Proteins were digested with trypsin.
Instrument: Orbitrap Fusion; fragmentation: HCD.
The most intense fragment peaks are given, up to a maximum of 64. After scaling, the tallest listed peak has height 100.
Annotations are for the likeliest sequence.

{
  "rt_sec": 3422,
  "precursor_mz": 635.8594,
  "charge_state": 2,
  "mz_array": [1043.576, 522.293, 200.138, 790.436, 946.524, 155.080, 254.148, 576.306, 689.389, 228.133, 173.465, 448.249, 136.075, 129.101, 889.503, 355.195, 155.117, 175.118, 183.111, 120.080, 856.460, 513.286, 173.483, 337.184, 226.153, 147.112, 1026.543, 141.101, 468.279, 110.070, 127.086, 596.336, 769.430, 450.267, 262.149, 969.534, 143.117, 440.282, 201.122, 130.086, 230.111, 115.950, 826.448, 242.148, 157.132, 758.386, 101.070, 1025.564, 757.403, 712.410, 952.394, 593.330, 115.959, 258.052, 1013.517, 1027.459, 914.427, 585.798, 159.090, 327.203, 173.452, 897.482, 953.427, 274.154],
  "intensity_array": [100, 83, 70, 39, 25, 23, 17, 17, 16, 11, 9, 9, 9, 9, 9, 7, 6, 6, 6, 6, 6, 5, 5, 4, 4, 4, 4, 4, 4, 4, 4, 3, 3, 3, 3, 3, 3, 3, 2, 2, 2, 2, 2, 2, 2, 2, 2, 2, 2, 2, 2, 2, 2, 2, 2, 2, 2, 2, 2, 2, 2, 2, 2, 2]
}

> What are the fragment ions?
175.118 (y_1 +R); 262.149 (y_2 +S); 448.249 (y_4 +SV); 576.306 (y_5 +Q); 689.389 (y_6 +L); 790.436 (y_7 +T); 889.503 (y_8 +V); 946.524 (y_9 +G); 1043.576 (y_10 +P); 522.293 (y_10^2+); 228.133 (b_2 +NI); 1025.564 (y_10-H2O); 1026.543 (y_10-NH3); 513.286 (y_10-H2O^2+); 200.138 (a_2); 127.086 (int(PG-CO)); 155.080 (int(PG)); 183.111 (int(VT-H2O)); 201.122 (int(VT)); 242.148 (int(LQ)); 254.148 (int(PGV)); 355.195 (int(PGVT)); 468.279 (int(PGVTL)); 596.336 (int(PGVTLQ)); 101.070 (Q immonium)

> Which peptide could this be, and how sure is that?
NIPGVTLQSVSR (near certain, 99%)

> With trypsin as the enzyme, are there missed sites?
None present.